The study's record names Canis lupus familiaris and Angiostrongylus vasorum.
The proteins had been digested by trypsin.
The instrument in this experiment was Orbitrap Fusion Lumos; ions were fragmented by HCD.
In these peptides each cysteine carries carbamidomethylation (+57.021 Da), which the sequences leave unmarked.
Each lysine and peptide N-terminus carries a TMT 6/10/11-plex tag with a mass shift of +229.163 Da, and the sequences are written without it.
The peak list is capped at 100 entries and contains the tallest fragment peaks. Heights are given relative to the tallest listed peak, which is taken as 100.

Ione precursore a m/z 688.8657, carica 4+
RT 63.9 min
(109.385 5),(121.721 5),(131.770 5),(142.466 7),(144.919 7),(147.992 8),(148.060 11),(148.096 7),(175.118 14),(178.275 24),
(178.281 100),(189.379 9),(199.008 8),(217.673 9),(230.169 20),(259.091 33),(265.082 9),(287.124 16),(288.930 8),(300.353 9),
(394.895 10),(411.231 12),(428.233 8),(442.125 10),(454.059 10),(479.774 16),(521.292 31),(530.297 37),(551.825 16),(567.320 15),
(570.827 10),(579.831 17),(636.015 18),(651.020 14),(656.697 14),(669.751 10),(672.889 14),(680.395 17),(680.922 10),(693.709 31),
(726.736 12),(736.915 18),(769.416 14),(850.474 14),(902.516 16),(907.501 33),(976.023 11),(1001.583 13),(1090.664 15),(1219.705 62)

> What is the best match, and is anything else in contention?
SGFKSHELQLNNHQVQGLEE
Conf.: 99%

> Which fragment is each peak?
y1 = 148.060; intact tag = 230.169; y2-H2O = 259.091; b7 3+ = 411.231; b3 = 521.292; b6 2+ = 551.825; b11 3+ = 567.320; b13 3+ = 651.020; b8 2+ = 672.889; b14 3+ = 693.709; b15 3+ = 726.736; b9 2+ = 736.915; b16 3+ = 769.416; b11 2+ = 850.474; b12 2+ = 907.501; b13 2+ = 976.023

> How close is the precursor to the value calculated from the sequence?
Using the theoretical m/z of 688.8659, one obtains an error of -0.3 ppm.

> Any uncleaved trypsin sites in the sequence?
Missed cleavages: 1; C-terminal to K4.

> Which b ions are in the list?
b3, b6, b7, b8, b9, b11, b12, b13, b14, b15 and b16.